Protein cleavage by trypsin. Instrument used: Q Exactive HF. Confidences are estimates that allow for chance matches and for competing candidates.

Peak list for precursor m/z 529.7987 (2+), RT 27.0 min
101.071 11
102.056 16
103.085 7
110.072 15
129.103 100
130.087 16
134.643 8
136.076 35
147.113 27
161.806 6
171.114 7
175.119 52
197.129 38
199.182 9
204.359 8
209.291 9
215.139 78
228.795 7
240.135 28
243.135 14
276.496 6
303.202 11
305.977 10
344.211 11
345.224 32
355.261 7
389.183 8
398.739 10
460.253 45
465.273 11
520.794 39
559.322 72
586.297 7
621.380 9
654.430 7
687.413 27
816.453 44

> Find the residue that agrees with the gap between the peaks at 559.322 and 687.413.
The peaks are 128.091 apart, matching lysine (K) with residue mass 128.095.

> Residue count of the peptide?
The peptide is 9 residues long.

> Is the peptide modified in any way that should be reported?
Modifications to report: none.

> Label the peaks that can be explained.
175.119 [y1 +R], 345.224 [y3 +AV], 460.253 [y4 +D], 559.322 [y5 +V], 687.413 [y6 +K], 344.211 [y6 2+], 816.453 [y7 +E], 465.273 [y8 2+ +L], 243.135 [b2 +EL], 102.056 [a1], 215.139 [a2], 520.794 [parent-H2O 2+], 171.114 [int AV]

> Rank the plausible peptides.
ELEKVDAVR, highly likely, 90%

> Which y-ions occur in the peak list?
y1, y3, y4, y5, y6, y7 and y8.